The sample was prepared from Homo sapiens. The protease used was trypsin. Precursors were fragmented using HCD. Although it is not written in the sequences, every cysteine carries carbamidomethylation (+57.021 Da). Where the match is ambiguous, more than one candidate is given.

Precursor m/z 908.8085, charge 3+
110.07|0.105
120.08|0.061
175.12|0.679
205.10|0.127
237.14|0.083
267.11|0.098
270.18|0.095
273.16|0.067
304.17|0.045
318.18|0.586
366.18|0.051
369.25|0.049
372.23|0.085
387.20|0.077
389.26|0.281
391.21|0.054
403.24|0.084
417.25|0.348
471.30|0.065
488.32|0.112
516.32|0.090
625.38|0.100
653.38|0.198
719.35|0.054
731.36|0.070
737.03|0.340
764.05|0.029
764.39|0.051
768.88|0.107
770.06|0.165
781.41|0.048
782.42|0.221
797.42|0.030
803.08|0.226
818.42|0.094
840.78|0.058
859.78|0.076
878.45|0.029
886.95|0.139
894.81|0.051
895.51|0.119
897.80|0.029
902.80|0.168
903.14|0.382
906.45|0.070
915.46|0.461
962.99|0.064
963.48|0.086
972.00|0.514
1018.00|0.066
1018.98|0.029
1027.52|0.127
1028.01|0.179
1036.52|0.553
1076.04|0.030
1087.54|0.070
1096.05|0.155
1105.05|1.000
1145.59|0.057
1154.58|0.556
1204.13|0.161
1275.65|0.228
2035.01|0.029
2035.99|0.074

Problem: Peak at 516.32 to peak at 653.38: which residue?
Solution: The gap equals 137.06 and corresponds to histidine (H), which has a residue mass of 137.06.

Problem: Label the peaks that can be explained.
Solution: 175.12 (y1 +R); 387.20 (y3 +PD); 781.41 (y6 +HTR); 391.21 (y6²⁺); 719.35 (y11²⁺); 768.88 (y12²⁺ +V); 818.42 (y13²⁺ +V); 886.95 (y14²⁺ +H); 915.46 (y15²⁺ +G); 972.00 (y16²⁺ +L); 1036.52 (y17²⁺ +E); 1105.05 (y18²⁺ +H); 1154.58 (y19²⁺ +V); 1204.13 (y20²⁺ +V); 803.08 (y20³⁺); 859.78 (y22³⁺ +GI); 205.10 (b2 +FG); 318.18 (b3 +I); 417.25 (b4 +V); 516.32 (b5 +V); 653.38 (b6 +H); 782.42 (b7 +E); 895.51 (b8 +L); 1275.65 (b22²⁺); 764.39 (y6-NH3); 906.45 (y15-H2O²⁺); 962.99 (y16-H2O²⁺); 963.48 (y16-NH3²⁺); 1027.52 (y17-H2O²⁺); 1028.01 (y17-NH3²⁺); 1096.05 (y18-H2O²⁺); 1145.59 (y19-H2O²⁺); 389.26 (a4); 488.32 (a5); 625.38 (a6); 902.80 (prec-H2O³⁺); 903.14 (prec-NH3³⁺); 237.14 (int. VH); 267.11 (int. HE); 270.18 (int. GIV); 304.17 (int. VGF); 366.18 (int. VHE); 369.25 (int. GIVV); 403.24 (int. VVGF); 110.07 (imm H); 120.08 (imm F)

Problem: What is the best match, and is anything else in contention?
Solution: FGIVVHELGHVVGFWHEHTRPDR 99%